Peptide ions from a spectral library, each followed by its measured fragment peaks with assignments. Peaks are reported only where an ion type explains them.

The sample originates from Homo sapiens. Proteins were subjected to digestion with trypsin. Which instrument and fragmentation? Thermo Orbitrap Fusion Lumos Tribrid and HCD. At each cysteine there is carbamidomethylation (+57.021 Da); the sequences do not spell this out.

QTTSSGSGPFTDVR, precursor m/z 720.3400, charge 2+
m/z = 101.071 | rel = 69 | ann = a1
m/z = 120.081 | rel = 31 | ann = imm. F
m/z = 175.118 | rel = 183 | ann = y1
m/z = 202.118 | rel = 72 | ann = a2
m/z = 212.102 | rel = 163 | ann = b2-18
m/z = 213.086 | rel = 65 | ann = b2-17
m/z = 230.113 | rel = 98 | ann = b2
m/z = 257.160 | rel = 57 | ann = y2-17
m/z = 274.187 | rel = 1000 | ann = y2
m/z = 313.151 | rel = 73 | ann = b3-18
m/z = 389.212 | rel = 67 | ann = y3
m/z = 400.184 | rel = 38 | ann = b4-18
m/z = 490.264 | rel = 70 | ann = y4
m/z = 637.332 | rel = 41 | ann = y5
m/z = 711.331 | rel = 75 | ann = precursor-18^2+
m/z = 734.383 | rel = 186 | ann = y6
m/z = 791.405 | rel = 286 | ann = y7
m/z = 878.436 | rel = 178 | ann = y8
m/z = 935.456 | rel = 317 | ann = y9
m/z = 1022.486 | rel = 251 | ann = y10
m/z = 1109.523 | rel = 153 | ann = y11
m/z = 1210.564 | rel = 124 | ann = y12
Assignment confidence: very strong

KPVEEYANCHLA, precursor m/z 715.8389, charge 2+
m/z = 110.071 | rel = 1000 | ann = imm. H
m/z = 133.043 | rel = 111 | ann = imm. C(cam)
m/z = 136.075 | rel = 75 | ann = imm. Y
m/z = 169.133 | rel = 262 | ann = int. PV-28
m/z = 197.128 | rel = 123 | ann = int. PV
m/z = 209.128 | rel = 76 | ann = b2-17
m/z = 223.155 | rel = 89 | ann = int. HL-28
m/z = 226.154 | rel = 138 | ann = b2
m/z = 251.151 | rel = 115 | ann = int. HL
m/z = 270.103 | rel = 49 | ann = int. CH-28
m/z = 298.097 | rel = 73 | ann = int. CH
m/z = 307.213 | rel = 125 | ann = b3-18
m/z = 325.223 | rel = 95 | ann = b3
m/z = 326.171 | rel = 108 | ann = int. PVE
m/z = 340.197 | rel = 182 | ann = y3
m/z = 411.179 | rel = 47 | ann = int. CHL
m/z = 436.255 | rel = 63 | ann = b4-18
m/z = 454.268 | rel = 46 | ann = b4
m/z = 455.211 | rel = 131 | ann = int. PVEE
m/z = 466.226 | rel = 62 | ann = b8^2+
m/z = 500.226 | rel = 41 | ann = y4
m/z = 525.222 | rel = 50 | ann = int. NCHL
m/z = 565.300 | rel = 58 | ann = b5-18
m/z = 583.308 | rel = 75 | ann = b5
m/z = 614.273 | rel = 93 | ann = y5
m/z = 685.309 | rel = 74 | ann = y6
m/z = 746.373 | rel = 79 | ann = b6
m/z = 817.410 | rel = 118 | ann = b7
m/z = 848.373 | rel = 54 | ann = y7
m/z = 914.429 | rel = 38 | ann = b8-17
m/z = 931.453 | rel = 174 | ann = b8
m/z = 1073.471 | rel = 63 | ann = b9-18
m/z = 1091.483 | rel = 173 | ann = b9
m/z = 1106.459 | rel = 71 | ann = y9
Assignment confidence: very strong